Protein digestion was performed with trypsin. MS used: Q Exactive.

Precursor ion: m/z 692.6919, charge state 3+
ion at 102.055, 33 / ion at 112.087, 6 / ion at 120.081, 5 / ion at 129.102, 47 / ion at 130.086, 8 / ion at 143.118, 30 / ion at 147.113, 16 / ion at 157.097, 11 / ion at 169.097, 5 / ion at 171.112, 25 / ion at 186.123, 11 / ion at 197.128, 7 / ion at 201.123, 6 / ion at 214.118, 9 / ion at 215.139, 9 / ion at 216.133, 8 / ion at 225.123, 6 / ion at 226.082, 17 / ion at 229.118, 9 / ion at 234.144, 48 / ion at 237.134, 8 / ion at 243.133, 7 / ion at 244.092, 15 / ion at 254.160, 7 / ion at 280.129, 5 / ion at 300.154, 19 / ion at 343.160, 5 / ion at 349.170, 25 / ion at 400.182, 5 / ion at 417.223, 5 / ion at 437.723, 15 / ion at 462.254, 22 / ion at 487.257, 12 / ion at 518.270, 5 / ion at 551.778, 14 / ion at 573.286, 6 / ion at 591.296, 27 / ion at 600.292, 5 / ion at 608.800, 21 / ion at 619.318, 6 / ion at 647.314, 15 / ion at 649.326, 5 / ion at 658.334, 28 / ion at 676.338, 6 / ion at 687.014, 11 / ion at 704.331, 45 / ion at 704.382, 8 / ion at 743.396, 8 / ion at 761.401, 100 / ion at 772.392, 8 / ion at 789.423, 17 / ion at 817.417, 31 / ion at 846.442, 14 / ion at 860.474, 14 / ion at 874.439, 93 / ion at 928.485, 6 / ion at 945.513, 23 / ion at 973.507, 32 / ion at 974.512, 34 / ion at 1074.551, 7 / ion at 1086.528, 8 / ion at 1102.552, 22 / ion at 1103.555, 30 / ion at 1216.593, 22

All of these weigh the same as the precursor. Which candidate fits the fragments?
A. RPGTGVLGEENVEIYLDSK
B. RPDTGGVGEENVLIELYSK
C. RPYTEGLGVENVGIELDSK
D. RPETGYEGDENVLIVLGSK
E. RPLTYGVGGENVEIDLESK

The peptide is RPYTEGLGVENVGIELDSK (C). Match counts for b and y ions: 5 for A, 3 for B, 25 for C, 4 for D and 7 for E.

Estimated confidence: high, 99%
Peaks accounted for:
ion	m/z
imm E	102.06
imm R-NH3	112.09
y1-H2O	129.10
y1-NH3	130.09
internal GL-CO	143.12
y1	147.11
internal GV	157.10
internal GL	171.11
internal NV-CO	186.12
internal VE-CO	201.12
internal NV	214.12
internal IE-CO	215.14
y2-H2O	216.13
internal IE-H2O	225.12
internal EN-H2O	226.08
internal VE	229.12
y2	234.14
b2-NH3	237.13
internal IE	243.13
internal EN	244.09
b2	254.16
internal EGL	300.15
internal VEN	343.16
y3	349.17
internal GVEN	400.18
b3	417.22
b8²⁺	437.72
y4	462.25
b9²⁺	487.26
b4	518.27
b10²⁺	551.78
y5-H2O	573.29
y5	591.30
b11-NH3²⁺	600.29
b11²⁺	608.80
a5	619.32
b5	647.31
b12-H2O²⁺	649.33
b12²⁺	658.33
a6	676.34
p-NH3³⁺	687.01
b6	704.33
y6	704.38
y7	761.40
a7	789.42
b7	817.42
a8	846.44
y8	860.47
b8	874.44
a9	945.51
b9	973.51
y9	974.51
a10	1074.55
y10-NH3	1086.53
b10	1102.55
y10	1103.56
b11	1216.59